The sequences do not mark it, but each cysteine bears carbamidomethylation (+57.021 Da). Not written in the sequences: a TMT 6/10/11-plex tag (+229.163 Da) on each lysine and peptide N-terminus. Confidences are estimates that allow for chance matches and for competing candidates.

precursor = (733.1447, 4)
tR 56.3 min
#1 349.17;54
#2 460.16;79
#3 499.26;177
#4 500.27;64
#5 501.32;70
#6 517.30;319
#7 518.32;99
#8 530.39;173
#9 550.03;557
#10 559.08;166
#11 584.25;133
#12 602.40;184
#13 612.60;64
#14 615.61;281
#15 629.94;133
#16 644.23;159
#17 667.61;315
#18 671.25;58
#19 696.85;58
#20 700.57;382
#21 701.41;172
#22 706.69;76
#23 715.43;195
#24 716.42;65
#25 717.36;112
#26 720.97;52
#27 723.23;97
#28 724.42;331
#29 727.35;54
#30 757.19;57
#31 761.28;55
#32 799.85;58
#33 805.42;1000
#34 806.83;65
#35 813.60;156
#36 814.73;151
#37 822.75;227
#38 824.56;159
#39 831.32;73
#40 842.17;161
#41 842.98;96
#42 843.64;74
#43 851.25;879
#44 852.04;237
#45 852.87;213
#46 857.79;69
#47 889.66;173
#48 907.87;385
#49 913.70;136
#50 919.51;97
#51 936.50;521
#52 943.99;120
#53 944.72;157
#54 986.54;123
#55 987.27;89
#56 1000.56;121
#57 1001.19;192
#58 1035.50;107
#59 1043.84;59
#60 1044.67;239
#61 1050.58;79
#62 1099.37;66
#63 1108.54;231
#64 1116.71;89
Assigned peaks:
y4+	460.16
y5+ +G	517.30
y8+ +SNL	831.32
y14++	757.19
y15++ +M	822.75
y16++ +G	851.25
y17++ +I	907.87
y19++ +TG	986.54
y21++ +QD	1108.54
b3+ +GTI	501.32
b4+ +T	602.40
b6+ +IQ	843.64
b9+ +DTG	1116.71
b16++	943.99
b17++ +L	1000.56
y5-H2O+	499.26
y7-NH3+	727.35
b5+ or y13++	715.43
y5+ isotope	518.32
Peptide candidates: {"GTITIQDTGIGMT[-18.0106]QEELVSNLGTIAR": "50%", "GTITIQDTGIGMTQE[-18.0106]ELVSNLGTIAR": "15%", "GTITIQDTGIGMTQEE[-18.0106]LVSNLGTIAR": "15%"}
The peaks do not settle the modification site.
Protein match: Heat shock protein 75 kDa, mitochondrial (TRAP1, Q12931)
Location: 152-177
Observed mass: 2928.550 Da

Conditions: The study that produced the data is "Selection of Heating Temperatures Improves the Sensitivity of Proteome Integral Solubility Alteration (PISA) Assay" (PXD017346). The analysed material came from Homo sapiens. The protease here was trypsin. The instrument was Orbitrap Fusion, and the fragmentation method was CID. Fragment m/z values are accurate only to about 0.5.